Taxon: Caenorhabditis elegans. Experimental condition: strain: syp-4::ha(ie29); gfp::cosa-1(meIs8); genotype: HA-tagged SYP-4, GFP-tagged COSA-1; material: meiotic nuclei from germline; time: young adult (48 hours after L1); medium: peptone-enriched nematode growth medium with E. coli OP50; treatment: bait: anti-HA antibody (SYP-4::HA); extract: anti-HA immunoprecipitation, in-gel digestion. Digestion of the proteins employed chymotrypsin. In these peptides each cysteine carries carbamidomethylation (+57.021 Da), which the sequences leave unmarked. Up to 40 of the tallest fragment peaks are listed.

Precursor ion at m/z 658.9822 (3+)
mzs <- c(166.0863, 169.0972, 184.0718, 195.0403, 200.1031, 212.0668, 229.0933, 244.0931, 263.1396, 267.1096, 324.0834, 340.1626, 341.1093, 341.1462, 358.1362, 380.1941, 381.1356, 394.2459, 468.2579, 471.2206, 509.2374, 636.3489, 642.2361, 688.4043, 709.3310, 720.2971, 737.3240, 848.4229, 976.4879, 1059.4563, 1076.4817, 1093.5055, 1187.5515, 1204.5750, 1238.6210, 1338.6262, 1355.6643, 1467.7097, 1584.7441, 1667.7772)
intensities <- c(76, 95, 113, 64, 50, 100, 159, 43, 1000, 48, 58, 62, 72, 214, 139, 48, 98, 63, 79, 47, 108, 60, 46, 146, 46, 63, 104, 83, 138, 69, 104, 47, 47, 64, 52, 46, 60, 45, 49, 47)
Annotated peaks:
y1 +F 166.0863
y2 +P 263.1396
y11 1238.6210
b2 +NN 229.0933
b3 +E 358.1362
b4 +L 471.2206
b6 +EH 737.3240
b9 +PNQ 1076.4817
b10 +K 1204.5750
b14 1584.7441
b2-NH3 212.0668
b3-NH3 341.1093
b6-NH3 720.2971
b9-NH3 1059.4563
b10-NH3 1187.5515
a6 709.3310
int. PA 169.0972
int. NE 244.0931
int. EH 267.1096
int. PNQ 340.1626
int. PDQ 341.1462
int. LEH 380.1941
int. KPAP 394.2459
int. PNQK 468.2579
int. ELEH 509.2374
int. PNQKPA 636.3489
Best hit: NNELEHPNQKPAPDQPF
Confidence: 0.99
PTMs: none
Calculated mass: 1973.9232 Da
Precursor mass error: +0.8 ppm
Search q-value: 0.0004
Protein: Probable holocytochrome-c-type synthase (cchl-1, P53703)
Observed mass: 1973.925 Da